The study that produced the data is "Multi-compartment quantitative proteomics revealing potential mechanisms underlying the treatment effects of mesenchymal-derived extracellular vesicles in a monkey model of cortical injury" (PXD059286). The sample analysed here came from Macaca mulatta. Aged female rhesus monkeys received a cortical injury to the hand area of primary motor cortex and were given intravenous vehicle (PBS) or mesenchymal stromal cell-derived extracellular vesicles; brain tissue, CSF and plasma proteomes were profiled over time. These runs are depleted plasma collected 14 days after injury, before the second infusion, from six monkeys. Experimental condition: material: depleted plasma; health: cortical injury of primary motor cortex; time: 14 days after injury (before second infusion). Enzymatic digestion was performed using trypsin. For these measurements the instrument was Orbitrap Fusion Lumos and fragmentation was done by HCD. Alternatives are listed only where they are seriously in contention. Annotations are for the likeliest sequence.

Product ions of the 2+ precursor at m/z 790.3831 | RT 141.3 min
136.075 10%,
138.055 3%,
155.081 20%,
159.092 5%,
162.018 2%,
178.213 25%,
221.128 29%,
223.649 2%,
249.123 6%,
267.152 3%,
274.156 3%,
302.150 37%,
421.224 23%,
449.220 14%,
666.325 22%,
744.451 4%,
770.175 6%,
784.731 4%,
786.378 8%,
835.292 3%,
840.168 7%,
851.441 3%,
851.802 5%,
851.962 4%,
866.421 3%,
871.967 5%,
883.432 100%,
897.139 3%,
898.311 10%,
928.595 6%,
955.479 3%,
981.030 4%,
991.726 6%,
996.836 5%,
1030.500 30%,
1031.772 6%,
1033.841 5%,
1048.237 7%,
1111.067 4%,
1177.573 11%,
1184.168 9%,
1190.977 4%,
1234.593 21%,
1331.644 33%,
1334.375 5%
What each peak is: 155.081 (int PG); 221.128 (a2); 249.123 (b2); 302.150 (int FPG); 449.220 (int FPGF); 666.325 (y11++); 786.378 (y6); 883.432 (y7); 1030.500 (y8); 1177.573 (y9); 1234.593 (y10); 1331.644 (y11)
What it could be:
* TFPGFFPSTFREF, probability 0.99
Error: +0.6 ppm; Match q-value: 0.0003; Precursor neutral mass: 1578.752 Da; Cleavage: one end was not made by the enzyme; Order not shown by the fragments: T1-F2, S8-F13